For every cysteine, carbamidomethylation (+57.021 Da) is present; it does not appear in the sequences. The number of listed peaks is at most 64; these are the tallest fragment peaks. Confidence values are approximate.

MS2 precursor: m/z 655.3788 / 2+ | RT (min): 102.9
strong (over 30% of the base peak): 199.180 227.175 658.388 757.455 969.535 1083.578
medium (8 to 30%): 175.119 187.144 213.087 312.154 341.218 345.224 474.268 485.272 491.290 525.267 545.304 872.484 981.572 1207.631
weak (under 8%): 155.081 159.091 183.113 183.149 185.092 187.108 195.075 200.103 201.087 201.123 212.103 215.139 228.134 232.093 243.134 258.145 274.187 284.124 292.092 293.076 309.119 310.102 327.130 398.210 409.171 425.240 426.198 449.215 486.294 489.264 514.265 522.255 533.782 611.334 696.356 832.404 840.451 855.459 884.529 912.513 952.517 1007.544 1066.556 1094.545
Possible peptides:
* LLNPDVLAEAVR (99%)
Molecular formula: C58H100N16O18 | Theoretical neutral mass: 1308.7402 Da | Mass error: +2.2 ppm | Backbone bonds with an ion: 10 of 11 | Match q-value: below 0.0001 | Protein: Magnesium transporter MgtE (mgtE, Q5LP93) | Residues: 95-106 | Species: Ruegeria pomeroyi | Precursor neutral mass: 1308.743 Da | Stretches of unproven order: none
Matched peaks: 175.12 y1; 185.09 internal PD-CO; 199.18 a2; 201.09 internal AE; 212.10 internal NP; 213.09 internal PD; 227.18 b2; 228.13 internal LN; 274.19 y2; 312.15 internal PDV; 327.13 internal NPD; 341.22 b3; 345.22 y3; 425.24 internal PDVL; 426.20 internal NPDV; 474.27 y4; 485.27 y9++; 533.78 y10-NH3++; 545.30 y5; 658.39 y6; 757.46 y7; 855.46 y8-NH3; 872.48 y8; 952.52 y9-NH3; 969.54 y9; 1066.56 y10-NH3; 1083.58 y10

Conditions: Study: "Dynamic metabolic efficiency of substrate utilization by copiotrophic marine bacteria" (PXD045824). Species listed for the study: Alteromonas macleodii and Ruegeria pomeroyi DSS-3. The sample: strain: DSS-3; material: cells; medium: glucose + acetate. Proteins were subjected to digestion with trypsin. Analysis was carried out on Orbitrap Fusion.